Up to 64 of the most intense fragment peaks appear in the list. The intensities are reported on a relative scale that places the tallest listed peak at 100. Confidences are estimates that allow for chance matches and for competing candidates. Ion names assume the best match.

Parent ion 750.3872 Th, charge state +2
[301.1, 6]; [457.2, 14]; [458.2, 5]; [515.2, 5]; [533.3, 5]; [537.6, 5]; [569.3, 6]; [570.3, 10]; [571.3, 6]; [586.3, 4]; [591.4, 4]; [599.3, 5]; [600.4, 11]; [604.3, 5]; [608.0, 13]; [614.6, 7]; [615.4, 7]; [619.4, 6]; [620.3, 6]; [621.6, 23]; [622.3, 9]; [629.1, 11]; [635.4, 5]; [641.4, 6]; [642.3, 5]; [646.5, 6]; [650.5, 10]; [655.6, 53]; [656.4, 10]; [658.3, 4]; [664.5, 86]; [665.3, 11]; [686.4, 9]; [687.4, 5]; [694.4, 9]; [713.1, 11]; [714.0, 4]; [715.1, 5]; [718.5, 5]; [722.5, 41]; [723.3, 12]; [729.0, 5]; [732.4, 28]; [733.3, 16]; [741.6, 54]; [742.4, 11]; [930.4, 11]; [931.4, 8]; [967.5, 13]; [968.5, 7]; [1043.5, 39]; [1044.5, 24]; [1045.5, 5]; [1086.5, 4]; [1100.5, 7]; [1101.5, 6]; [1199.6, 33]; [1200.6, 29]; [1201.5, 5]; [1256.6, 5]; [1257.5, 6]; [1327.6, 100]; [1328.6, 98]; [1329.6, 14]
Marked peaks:
ion	m/z
y4	301.1
y6	457.2
y6 isotope	458.2
b4-H2O	515.2
b4	533.3
y7	570.3
b11²⁺	600.4
b12²⁺	629.1
y8	641.4
b13²⁺	664.5
b14²⁺	713.1
parent-H2O²⁺	741.6
b8	930.4
b8 isotope	931.4
y11	967.5
y11 isotope	968.5
b9	1043.5
b9 isotope	1044.5
b10	1100.5
b10 isotope	1101.5
b11	1199.6
b11 isotope	1200.6
b12	1256.6
b13	1327.6
b13 isotope	1328.6
Proposed peptide: FHTFPQTAIGVGAPG
Assignment confidence: 0.99
Other possibilities: n/a
Modified residues: none
Elemental formula: C70H102N18O19
Theoretical neutral mass: 1498.7569 Da
Explained intensity: 61%
Bonds covered: 9 of 14
Residues the ladder does not order: F1-F4, P5-T7

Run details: Instrument = Orbitrap Fusion ETD; fragmentation = CID. Fragments were measured at unit resolution, so match them within 0.5 m/z. The peptides are synthetic standards.